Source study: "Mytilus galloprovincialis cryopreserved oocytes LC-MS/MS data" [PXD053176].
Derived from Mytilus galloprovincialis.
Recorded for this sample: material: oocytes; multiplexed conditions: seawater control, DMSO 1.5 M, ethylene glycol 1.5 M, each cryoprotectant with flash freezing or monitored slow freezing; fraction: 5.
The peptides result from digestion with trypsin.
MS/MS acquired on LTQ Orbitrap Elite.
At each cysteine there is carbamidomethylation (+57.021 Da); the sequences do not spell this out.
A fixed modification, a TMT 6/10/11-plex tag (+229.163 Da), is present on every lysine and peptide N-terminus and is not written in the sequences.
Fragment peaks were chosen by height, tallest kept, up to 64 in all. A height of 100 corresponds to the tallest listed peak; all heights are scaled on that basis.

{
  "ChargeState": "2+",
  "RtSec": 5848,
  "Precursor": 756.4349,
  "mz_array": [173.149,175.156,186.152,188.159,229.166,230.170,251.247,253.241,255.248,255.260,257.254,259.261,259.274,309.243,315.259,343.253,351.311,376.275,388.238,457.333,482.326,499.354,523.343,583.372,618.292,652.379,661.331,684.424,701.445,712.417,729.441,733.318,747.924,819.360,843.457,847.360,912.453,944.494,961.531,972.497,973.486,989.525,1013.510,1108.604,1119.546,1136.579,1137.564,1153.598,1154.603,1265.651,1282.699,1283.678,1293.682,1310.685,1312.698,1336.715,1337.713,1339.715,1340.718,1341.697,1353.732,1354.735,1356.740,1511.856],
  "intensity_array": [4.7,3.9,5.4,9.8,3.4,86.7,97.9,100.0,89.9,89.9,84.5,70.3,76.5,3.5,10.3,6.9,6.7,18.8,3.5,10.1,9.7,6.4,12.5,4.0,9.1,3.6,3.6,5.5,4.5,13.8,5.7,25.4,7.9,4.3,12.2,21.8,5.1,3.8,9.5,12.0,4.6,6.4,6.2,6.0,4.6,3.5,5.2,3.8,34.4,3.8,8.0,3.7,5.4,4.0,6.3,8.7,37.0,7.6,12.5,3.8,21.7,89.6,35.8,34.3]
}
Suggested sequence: LRTEMEFK
Estimated confidence: high
Next best: none found
Modified residues: only the fixed ones | Formula: C62[13C]8H116N14[15N]2O18S | Calculated mass: 1510.8583 Da
Annotated peaks:
* 376.275 = y1
* 523.343 = y2
* 652.379 = y3
* 912.453 = y5
* 1013.510 = y6
* 343.253 = b1
* 499.354 = b2
* 729.441 = b4
* 989.525 = b6
* 1136.579 = b7
* 482.326 = b2-NH3
* 583.372 = b3-NH3
* 712.417 = b4-NH3
* 843.457 = b5-NH3
* 972.497 = b6-NH3
* 1119.546 = b7-NH3
* 315.259 = a1
* 701.445 = a4
* 961.531 = a6
* 747.924 = prec-NH3^2+
* 1511.856 = prec
* 230.170 = whole tag